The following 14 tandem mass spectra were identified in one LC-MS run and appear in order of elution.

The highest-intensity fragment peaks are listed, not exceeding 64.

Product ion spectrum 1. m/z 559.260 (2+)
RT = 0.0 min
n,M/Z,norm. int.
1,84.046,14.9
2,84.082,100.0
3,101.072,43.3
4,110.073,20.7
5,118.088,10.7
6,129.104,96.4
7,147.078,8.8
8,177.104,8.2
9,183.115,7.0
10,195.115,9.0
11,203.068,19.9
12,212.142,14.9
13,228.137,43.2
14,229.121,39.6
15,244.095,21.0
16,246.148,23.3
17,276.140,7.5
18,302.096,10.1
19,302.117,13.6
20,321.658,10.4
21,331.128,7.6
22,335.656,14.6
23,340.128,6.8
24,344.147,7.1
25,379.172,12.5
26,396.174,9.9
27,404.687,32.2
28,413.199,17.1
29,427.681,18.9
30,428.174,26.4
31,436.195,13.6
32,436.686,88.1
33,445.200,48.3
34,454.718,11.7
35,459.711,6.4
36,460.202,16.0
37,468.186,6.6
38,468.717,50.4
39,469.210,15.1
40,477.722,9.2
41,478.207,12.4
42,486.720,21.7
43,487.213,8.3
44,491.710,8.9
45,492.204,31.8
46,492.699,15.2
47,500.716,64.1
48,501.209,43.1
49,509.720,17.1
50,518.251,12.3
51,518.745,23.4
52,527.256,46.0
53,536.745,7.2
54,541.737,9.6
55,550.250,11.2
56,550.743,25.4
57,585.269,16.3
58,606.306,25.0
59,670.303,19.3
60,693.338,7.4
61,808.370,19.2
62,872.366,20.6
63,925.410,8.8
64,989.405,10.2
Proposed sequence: KM(+15.99)QEHSDQV
Match probability: 0.99
Marked peaks: K-NH3 immonium at 84.082; b7^2 at 436.686; b8^2 at 500.716; p-CH4SO^2 at 527.256; Q immonium at 101.072; y2-H2O at 228.137; b8^2 13C at 501.209; y2-NH3 at 229.121; b8-NH3^2 at 492.204; b7-NH3^2 at 428.174; p-NH3^2 at 550.743; b5-CH4SO at 606.306; y2 at 246.148; H immonium at 110.073; b7 at 872.366; b5 at 670.303; b7-CH4SO at 808.370; b7-H2O^2 at 427.681; y5 at 585.269; b8-NH3^2 13C at 492.699; E-H2O immonium at 84.046; b2-CH4SO at 212.142; b5^2 at 335.656; b6^2 at 379.172; p-H2O^2 at 550.250; y1 at 118.088; y8 at 989.405; b8-H2O^2 at 491.710; y8-CH4SO at 925.410; int. SDQ at 331.128; b2 at 276.140; b6-CH4SO at 693.338; y3-NH3 at 344.147; int. HSD at 340.128; int. HSDQ at 468.186

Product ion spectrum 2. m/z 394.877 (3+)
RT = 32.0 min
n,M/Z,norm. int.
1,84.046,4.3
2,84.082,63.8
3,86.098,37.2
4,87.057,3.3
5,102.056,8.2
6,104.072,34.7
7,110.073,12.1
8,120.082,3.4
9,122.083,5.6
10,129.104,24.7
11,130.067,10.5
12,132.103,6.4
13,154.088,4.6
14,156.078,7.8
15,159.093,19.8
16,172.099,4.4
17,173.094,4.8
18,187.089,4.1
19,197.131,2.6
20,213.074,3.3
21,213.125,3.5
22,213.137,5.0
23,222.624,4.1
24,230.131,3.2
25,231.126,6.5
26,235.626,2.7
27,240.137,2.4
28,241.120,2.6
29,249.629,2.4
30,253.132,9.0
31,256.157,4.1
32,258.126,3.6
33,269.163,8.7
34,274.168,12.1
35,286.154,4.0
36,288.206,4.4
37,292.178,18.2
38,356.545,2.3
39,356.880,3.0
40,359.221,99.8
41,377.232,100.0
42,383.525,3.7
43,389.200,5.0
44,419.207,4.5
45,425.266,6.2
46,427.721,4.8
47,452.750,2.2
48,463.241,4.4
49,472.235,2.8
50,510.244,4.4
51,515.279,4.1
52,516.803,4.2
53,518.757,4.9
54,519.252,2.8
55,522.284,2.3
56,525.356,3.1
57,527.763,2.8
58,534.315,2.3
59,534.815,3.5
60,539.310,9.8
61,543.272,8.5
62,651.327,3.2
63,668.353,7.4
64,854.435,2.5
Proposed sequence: KEAWENHRL
Match probability: 0.99
Marked peaks: K-NH3 immonium at 84.082; L/I immonium at 86.098; W immonium at 159.093; H immonium at 110.073; y4 at 539.310; E immonium at 102.056; y5 at 668.353; y1 at 132.103; y3 at 425.266; p-NH3^3 at 389.200; y3^2 at 213.137; y8-H2O^2 at 518.757; y6^2 at 427.721; y6-NH3^2 at 419.207; y7^2 at 463.241; y2 at 288.206; E-H2O immonium at 84.046; N immonium at 87.057; y5-NH3 at 651.327; y8-NH3^2 at 519.252; y8^2 at 527.763; b2-NH3 at 241.120; y6 at 854.435; b2-H2O at 240.137; y4-NH3 at 522.284

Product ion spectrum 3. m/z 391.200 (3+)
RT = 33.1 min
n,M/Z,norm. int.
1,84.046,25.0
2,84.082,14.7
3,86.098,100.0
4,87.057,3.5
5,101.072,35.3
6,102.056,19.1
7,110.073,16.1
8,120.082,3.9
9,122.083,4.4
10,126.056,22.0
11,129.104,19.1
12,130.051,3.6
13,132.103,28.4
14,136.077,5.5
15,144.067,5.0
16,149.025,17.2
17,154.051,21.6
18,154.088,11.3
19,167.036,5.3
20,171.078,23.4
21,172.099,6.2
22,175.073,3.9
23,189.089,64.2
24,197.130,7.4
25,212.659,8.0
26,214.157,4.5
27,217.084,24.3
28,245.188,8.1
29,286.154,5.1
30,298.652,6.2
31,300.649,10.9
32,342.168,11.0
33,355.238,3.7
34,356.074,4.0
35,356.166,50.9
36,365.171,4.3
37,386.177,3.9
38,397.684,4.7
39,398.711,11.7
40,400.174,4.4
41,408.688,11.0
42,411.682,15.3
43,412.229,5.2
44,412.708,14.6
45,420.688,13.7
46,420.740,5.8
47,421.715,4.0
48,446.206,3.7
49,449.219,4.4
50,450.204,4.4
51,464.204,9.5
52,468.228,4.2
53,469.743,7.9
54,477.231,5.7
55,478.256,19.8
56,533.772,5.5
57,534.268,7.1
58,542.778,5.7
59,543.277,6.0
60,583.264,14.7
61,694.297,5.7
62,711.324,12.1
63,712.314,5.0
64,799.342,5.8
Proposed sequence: SEDSSRHQLL
Match probability: 0.99
Marked peaks: L/I immonium at 86.098; a2 at 189.089; Q immonium at 101.072; y1 at 132.103; E-H2O immonium at 84.046; b2 at 217.084; y8^2 at 478.256; E immonium at 102.056; H immonium at 110.073; b8^2 at 464.204; y2 at 245.188; y8-NH3^2 at 469.743; y9-NH3^2 at 534.268; y9^2 13C at 543.277; b7 at 799.342; y7^2 at 420.740; y9^2 at 542.778; y9-H2O^2 at 533.772; y7-NH3^2 at 412.229; b7^2 at 400.174; y3-H2O at 355.238; int. DSSR at 446.206

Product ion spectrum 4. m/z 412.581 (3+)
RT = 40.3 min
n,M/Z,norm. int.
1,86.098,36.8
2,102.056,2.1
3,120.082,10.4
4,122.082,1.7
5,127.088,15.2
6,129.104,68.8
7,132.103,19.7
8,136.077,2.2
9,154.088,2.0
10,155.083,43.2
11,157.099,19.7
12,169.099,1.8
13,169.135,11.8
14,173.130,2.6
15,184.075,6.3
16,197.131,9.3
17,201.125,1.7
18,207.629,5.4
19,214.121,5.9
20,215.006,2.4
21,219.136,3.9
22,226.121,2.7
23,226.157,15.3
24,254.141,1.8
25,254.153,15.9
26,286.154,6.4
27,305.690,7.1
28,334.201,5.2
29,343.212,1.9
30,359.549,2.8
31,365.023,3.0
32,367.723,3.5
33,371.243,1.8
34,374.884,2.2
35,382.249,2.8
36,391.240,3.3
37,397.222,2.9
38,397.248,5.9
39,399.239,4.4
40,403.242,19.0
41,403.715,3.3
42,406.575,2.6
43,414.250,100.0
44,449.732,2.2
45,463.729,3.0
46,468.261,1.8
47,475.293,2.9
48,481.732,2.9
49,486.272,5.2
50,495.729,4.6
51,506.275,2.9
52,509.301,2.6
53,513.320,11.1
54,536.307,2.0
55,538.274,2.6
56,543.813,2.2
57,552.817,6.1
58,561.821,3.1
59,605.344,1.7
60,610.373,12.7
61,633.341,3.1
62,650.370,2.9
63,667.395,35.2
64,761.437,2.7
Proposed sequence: RELSFKKGASL
Match probability: 0.99
Marked peaks: L/I immonium at 86.098; y1 at 132.103; F immonium at 120.082; b2 at 286.154; b10^2 at 552.817; b4 at 486.272; b3 at 399.239; y2 at 219.136; b5 at 633.341; y5 at 475.293; b6 at 761.437; p-H2O^3 at 406.575; b9^2 at 509.301; b10-H2O^2 at 543.813; E immonium at 102.056; b4-H2O at 468.261; a3 at 371.243; a5 at 605.344; y2-H2O at 201.125
Probable co-eluting peptide: GVGPVPARA/2 at m/z 412.25, with b2 at 157.099; b3 at 214.121; y4 at 414.250; y5 at 513.320; y6 at 610.373; y7 at 667.395

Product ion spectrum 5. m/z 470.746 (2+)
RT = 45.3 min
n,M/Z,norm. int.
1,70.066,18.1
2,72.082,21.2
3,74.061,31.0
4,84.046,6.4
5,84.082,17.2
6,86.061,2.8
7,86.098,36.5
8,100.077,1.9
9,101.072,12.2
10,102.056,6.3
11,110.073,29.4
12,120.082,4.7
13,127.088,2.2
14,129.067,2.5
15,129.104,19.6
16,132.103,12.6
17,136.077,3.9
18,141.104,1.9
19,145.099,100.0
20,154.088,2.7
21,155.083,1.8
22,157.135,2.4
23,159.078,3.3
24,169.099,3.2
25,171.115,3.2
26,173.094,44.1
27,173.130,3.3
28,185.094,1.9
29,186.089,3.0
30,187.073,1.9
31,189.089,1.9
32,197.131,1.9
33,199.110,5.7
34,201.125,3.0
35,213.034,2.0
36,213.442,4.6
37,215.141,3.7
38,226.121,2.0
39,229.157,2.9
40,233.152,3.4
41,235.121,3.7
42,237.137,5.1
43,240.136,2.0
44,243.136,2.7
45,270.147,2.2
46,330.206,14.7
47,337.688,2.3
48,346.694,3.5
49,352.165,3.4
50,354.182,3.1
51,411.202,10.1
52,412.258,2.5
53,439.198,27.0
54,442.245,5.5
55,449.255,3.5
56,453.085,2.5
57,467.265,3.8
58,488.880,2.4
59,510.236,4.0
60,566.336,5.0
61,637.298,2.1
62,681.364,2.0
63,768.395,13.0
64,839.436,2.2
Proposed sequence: TASDVHPTL
Match probability: 0.99
Marked peaks: a2 at 145.099; b2 at 173.094; L/I immonium at 86.098; a1 at 74.061; H immonium at 110.073; int. SDVH at 439.198; V immonium at 72.082; P immonium at 70.066; y3 at 330.206; y7 at 768.395; y1 at 132.103; int. PT at 199.110; int. VH at 237.137; y5 at 566.336; y4 at 467.265; int. HP at 235.121; y2-H2O at 215.141; y4-H2O at 449.255; int. DVH at 352.165; y2 at 233.152; int. AS at 159.078; int. PT-CO at 171.115; y8 at 839.436; y6 at 681.364; b2-H2O at 155.083

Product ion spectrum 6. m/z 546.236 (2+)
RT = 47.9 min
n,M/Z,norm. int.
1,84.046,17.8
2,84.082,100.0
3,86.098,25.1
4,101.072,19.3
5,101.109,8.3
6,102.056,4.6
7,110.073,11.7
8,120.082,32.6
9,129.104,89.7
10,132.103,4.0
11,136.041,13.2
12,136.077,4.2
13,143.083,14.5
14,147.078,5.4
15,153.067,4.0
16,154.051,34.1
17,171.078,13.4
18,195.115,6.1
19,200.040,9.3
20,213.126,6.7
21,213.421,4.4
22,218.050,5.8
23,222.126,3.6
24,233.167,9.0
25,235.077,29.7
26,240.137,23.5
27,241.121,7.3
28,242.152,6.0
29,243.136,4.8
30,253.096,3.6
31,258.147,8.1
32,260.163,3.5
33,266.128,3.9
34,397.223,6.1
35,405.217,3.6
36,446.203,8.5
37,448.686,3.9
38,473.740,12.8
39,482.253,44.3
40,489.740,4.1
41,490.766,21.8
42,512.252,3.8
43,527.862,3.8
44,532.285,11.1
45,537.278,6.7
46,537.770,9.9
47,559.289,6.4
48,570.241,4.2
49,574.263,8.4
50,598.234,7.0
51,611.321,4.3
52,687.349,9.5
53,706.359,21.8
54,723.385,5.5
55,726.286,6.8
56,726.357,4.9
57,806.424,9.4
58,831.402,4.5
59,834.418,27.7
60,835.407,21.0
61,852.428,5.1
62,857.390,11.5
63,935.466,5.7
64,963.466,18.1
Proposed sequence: SM(+15.99)MDVDHQI
Match probability: 0.90
Marked peaks: b2 at 235.077; L/I immonium at 86.098; Q immonium at 101.072; Q-NH3 immonium at 84.046; b2-CH4SO at 171.078; H immonium at 110.073; y7 at 857.390; y3 at 397.223; y2-H2O at 242.152; y2-NH3 at 243.136; y5 at 611.321; y1 at 132.103; y4 at 512.252; y2 at 260.163

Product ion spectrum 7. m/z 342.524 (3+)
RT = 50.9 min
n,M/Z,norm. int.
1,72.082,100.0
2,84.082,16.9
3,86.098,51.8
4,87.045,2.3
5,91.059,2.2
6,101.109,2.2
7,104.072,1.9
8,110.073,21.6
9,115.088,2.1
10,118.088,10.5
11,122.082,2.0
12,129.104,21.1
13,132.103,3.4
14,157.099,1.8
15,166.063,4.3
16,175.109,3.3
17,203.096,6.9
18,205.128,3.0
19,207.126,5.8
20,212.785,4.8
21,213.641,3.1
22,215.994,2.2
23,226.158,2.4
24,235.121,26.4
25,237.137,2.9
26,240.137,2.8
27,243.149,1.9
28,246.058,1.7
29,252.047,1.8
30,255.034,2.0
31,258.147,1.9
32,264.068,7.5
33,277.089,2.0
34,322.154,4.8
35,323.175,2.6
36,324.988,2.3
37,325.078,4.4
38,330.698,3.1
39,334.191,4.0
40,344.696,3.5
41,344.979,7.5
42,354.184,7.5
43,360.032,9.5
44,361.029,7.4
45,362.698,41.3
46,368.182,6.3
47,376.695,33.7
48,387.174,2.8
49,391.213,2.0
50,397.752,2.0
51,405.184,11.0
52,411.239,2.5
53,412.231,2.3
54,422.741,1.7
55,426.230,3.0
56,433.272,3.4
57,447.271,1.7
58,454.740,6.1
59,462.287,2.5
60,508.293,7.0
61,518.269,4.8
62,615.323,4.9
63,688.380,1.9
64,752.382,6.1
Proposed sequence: KEM(+15.99)LPHVGV
Match probability: 0.99
Marked peaks: V immonium at 72.082; L/I immonium at 86.098; b6^2 at 376.695; int. PH at 235.121; H immonium at 110.073; K-NH3 immonium at 84.082; b3 at 405.184; y1 at 118.088; y5 at 508.293; b3^2 at 203.096; b6-NH3^2 at 368.182; b8^2 at 454.740; b6 at 752.382; int. PH-CO at 207.126; b5 at 615.323; b4 at 518.269; int. PHV at 334.191; y2 at 175.109; b7^2 at 426.230; int. HV at 237.137; b3-H2O at 387.174; b2-H2O at 240.137; y4 at 411.239; a1 at 101.109; int. EM(+15.99) at 277.089; int. PHVG at 391.213; b2 at 258.147; b6-CH4SO at 688.380; y2-H2O at 157.099; int. LPHV at 447.271

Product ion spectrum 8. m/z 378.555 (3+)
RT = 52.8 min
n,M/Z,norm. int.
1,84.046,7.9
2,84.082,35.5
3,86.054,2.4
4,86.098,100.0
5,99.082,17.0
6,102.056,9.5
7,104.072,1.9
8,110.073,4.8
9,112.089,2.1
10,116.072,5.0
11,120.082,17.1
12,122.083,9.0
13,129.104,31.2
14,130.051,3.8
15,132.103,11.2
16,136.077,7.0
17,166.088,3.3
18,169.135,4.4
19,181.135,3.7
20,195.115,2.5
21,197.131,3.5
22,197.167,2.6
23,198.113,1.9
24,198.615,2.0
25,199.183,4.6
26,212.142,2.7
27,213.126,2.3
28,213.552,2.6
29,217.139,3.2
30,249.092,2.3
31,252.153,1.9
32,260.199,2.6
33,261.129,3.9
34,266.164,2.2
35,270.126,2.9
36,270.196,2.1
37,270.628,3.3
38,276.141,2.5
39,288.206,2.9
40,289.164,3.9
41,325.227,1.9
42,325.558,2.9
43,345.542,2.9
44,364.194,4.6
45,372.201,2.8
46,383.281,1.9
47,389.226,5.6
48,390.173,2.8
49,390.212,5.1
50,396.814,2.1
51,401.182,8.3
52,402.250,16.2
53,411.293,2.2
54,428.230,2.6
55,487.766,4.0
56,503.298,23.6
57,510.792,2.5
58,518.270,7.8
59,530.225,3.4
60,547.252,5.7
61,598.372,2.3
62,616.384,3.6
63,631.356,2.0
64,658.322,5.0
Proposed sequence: KM(+15.99)LELTNRL
Match probability: 0.99
Marked peaks: L/I immonium at 86.098; K-NH3 immonium at 84.082; y4 at 503.298; y3 at 402.250; y1 at 132.103; E immonium at 102.056; E-H2O immonium at 84.046; b4 at 518.270; b3 at 389.226; int. M(+15.99)L at 261.129; y5 at 616.384; y2 at 288.206; b3-NH3 at 372.201; int. M(+15.99)LE at 390.173; b2-CH4SO at 212.142; b3^2 at 195.115; b2 at 276.141; y5-H2O at 598.372; y2-H2O at 270.196; R-NH3 immonium at 112.089; b5 at 631.356; y4^2 at 252.153; b3-CH4SO at 325.227

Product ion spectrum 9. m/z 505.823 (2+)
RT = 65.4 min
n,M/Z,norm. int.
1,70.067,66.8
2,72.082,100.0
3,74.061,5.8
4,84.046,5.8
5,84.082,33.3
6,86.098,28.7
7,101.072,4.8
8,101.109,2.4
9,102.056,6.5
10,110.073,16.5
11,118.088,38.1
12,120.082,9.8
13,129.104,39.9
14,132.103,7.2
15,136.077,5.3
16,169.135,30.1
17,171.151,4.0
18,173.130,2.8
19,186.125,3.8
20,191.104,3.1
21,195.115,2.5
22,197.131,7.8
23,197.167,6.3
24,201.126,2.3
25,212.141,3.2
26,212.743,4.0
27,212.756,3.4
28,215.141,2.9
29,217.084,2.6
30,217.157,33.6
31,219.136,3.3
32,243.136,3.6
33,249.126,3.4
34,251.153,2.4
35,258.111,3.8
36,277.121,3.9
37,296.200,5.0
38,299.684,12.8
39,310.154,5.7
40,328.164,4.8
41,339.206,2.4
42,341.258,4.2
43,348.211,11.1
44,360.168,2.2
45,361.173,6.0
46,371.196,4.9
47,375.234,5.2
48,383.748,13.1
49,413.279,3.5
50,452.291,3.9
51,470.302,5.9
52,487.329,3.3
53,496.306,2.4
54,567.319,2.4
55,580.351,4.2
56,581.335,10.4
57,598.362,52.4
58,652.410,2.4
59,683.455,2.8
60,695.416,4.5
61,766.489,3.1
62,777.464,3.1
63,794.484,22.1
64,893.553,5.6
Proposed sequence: KVLEQPVVV
Match probability: 0.99
Marked peaks: V immonium at 72.082; P immonium at 70.067; b5 at 598.362; y1 at 118.088; y2 at 217.157; K-NH3 immonium at 84.082; int. PV-CO at 169.135; L/I immonium at 86.098; b7 at 794.484; b5^2 at 299.684; b6^2 at 348.211; b5-NH3 at 581.335; int. PV at 197.131; E immonium at 102.056; b4 at 470.302; E-H2O immonium at 84.046; b8 at 893.553; int. PVV at 296.200; int. LEQ at 371.196; Q immonium at 101.072; b6 at 695.416; b5-H2O at 580.351; b3 at 341.258; b4-H2O at 452.291; int. EQ at 258.111; int. LE at 243.136; y4 at 413.279; a7 at 766.489; b7-NH3 at 777.464; int. LE-CO at 215.141; a1 at 101.109; b6-H2O^2 at 339.206

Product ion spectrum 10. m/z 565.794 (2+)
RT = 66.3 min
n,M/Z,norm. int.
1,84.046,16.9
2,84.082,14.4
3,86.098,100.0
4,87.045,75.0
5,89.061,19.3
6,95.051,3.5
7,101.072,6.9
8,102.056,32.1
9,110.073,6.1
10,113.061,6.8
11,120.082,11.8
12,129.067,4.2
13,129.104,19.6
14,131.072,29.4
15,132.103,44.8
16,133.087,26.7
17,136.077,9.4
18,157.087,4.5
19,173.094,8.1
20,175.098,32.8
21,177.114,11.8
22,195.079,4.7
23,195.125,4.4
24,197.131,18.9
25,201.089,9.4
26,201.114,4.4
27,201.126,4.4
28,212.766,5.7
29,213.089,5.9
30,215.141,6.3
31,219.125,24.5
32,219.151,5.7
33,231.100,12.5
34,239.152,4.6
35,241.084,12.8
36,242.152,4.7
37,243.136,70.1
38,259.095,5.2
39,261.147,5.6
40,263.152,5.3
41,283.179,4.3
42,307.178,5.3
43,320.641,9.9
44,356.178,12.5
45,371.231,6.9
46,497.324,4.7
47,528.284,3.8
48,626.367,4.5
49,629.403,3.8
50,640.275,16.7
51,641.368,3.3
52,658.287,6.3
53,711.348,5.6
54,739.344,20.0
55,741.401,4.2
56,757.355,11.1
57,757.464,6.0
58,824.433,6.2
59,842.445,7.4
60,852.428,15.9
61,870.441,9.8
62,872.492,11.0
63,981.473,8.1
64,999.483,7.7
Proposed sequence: EEDQRVIEL
Match probability: 0.99
Marked peaks: L/I immonium at 86.098; y2-H2O at 243.136; y1 at 132.103; a1 at 102.056; b6-H2O at 739.344; E-H2O immonium at 84.046; b5-H2O at 640.275; b7-H2O at 852.428; b2-H2O at 241.084; a2 at 231.100; b6 at 757.355; y7 at 872.492; b5-H2O^2 at 320.641; b7 at 870.441; b8-H2O at 981.473; b8 at 999.483; a7 at 842.445; Q immonium at 101.072; b5 at 658.287; y6 at 757.464; y2 at 261.147; b2 at 259.095; int. QRVI at 497.324; y5 at 629.403

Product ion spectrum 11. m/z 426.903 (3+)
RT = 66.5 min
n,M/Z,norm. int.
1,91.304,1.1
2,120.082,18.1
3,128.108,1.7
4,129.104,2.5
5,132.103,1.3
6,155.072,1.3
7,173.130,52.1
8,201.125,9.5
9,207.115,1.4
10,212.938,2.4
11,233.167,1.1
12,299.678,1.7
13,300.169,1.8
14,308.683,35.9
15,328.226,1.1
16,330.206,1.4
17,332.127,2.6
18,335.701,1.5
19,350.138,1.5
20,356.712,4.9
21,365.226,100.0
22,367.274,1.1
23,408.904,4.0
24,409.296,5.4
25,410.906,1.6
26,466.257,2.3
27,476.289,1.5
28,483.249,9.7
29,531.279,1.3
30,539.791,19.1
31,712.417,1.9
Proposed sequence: SLFSDPRSTRL
Match probability: 0.99
Marked peaks: y6^2 at 365.226; a2 at 173.130; y9^2 at 539.791; F immonium at 120.082; b2 at 201.125; y6-NH3^2 at 356.712; int. FSD-H2O at 332.127; y8^2 at 466.257; y6-NH3 at 712.417; y4 at 476.289; int. FSD at 350.138; y1 at 132.103; y9-NH3^2 at 531.279

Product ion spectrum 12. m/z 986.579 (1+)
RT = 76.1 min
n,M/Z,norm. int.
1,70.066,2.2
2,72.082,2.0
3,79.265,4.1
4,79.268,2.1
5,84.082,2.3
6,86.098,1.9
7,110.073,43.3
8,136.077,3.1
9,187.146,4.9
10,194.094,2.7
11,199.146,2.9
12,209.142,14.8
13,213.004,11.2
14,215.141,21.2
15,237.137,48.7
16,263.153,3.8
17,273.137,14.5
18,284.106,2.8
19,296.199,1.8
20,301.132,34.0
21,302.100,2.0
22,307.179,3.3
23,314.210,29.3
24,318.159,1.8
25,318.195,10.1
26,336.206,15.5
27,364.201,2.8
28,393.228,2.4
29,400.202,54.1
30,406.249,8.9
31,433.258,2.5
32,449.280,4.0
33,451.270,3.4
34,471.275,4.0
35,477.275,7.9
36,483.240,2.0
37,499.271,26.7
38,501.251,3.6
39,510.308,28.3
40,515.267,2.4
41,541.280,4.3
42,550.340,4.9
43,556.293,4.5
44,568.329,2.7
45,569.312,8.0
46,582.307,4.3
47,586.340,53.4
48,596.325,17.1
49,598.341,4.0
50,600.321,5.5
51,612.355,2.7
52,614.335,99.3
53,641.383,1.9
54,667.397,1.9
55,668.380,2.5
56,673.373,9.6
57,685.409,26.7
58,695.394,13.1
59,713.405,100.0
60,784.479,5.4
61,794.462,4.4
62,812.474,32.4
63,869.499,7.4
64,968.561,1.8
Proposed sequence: TLVYHVVGV
Match probability: 0.99
Marked peaks: b6 at 713.405; b5 at 614.335; int. VYH at 400.202; a5 at 586.340; int. HV at 237.137; H immonium at 110.073; int. YH at 301.132; b7 at 812.474; b3 at 314.210; y5 at 510.308; a6 at 685.409; int. VYHV at 499.271; b2 at 215.141; b5-H2O at 596.325; int. HVV at 336.206; int. HV-CO at 209.142; int. YH-CO at 273.137; b6-H2O at 695.394; y6 at 673.373; b4 at 477.275; b8 at 869.499; a7 at 784.479; a2 at 187.146; b7-H2O at 794.462; a4 at 449.280; Y immonium at 136.077; int. VV at 199.146; int. HVVG at 393.228; V immonium at 72.082; L/I immonium at 86.098; p-H2O at 968.561

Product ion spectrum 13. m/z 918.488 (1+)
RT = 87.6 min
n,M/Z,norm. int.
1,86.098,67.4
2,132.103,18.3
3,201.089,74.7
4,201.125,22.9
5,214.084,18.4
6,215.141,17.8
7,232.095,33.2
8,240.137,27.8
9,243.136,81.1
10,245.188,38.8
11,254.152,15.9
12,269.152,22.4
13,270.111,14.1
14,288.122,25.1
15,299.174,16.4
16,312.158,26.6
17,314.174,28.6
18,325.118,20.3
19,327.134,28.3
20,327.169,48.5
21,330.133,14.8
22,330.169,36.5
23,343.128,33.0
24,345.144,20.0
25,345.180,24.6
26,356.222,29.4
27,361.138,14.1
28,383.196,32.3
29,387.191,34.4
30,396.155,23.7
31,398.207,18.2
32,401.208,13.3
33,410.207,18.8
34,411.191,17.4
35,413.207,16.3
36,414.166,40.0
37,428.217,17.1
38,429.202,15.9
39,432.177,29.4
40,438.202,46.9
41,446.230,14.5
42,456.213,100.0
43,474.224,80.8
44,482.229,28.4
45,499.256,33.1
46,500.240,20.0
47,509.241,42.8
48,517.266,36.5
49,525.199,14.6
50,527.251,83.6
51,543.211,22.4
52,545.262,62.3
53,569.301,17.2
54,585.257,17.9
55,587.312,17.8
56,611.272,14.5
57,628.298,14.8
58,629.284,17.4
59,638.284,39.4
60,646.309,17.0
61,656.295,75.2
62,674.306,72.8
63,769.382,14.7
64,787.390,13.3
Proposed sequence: AESGSLEIL
Match probability: 0.99
Marked peaks: b6-H2O at 527.251; b7-H2O at 656.295; b2 at 201.089; b7 at 674.306; L/I immonium at 86.098; b6 at 545.262; b5-H2O at 414.166; y2 at 245.188; int. SLE at 330.169; a6 at 517.266; int. GSLE at 387.191; int. SGS at 232.095; b5 at 432.177; y3-H2O at 356.222; b4-H2O at 327.134; int. SLE-H2O at 312.158; b3 at 288.122; int. SGSL at 345.180; b4 at 345.144; int. SGS-H2O at 214.084; y1 at 132.103; a7 at 646.309; b8-H2O at 769.382; int. ESGS at 361.138; b8 at 787.390

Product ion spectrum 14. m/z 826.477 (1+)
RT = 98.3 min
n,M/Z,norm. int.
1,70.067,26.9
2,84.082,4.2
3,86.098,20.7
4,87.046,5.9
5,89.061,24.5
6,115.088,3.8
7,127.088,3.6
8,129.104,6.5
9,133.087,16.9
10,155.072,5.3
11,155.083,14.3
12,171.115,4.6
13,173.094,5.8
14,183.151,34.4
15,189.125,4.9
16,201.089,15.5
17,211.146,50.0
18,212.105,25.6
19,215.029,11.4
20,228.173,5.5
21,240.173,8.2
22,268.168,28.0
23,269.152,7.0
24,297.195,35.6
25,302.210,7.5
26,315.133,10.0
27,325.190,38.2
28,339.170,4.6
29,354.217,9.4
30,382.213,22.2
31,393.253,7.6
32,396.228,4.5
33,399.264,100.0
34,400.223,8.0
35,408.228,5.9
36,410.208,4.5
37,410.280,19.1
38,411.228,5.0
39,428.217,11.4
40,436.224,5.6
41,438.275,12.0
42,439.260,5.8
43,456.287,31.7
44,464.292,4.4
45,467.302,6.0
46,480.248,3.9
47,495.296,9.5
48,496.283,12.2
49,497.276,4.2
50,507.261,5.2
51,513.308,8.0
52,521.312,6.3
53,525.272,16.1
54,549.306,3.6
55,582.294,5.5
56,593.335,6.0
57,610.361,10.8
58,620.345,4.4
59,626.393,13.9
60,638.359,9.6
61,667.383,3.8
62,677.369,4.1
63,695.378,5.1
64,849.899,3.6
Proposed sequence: AELGGPLGL
Match probability: 0.99
Marked peaks: y4 at 399.264; int. LGGP at 325.190; y5 at 456.287; int. GPL at 268.168; P immonium at 70.067; int. GGP at 212.105; L/I immonium at 86.098; b6 at 525.272; b2 at 201.089; y7 at 626.393; b5 at 428.217; a7 at 610.361; b7 at 638.359; y6 at 513.308; a5 at 400.223; y3 at 302.210; a2 at 173.094; b6-H2O at 507.261; b8 at 695.378; y2 at 189.125; y2-H2O at 171.115; b5-H2O at 410.208; b7-H2O at 620.345; a6 at 497.276; b8-H2O at 677.369; a8 at 667.383

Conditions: The sample analysed here came from Homo sapiens. The study examines how knocking out single genes of the HLA class I antigen processing and presentation machinery (B2M, TAP1, TAP2, TAPBP, IRF2, PDIA3, ERAP1, GANAB, SPPL3, CANX, CALR) in isogenic HAP1 cells changes the presented immunopeptidome compared with wild type cells. Three biological replicates per clone were immunoprecipitated for HLA-I peptides and measured by DDA and DIA, alongside shotgun proteomics. The sample: strain: HAP1; material: cultured cells; extract: HLA class I immunopeptides (W6/32 immunoprecipitation). No protease was added before measurement. The spectra come from Q Exactive HF, and fragmentation was by HCD.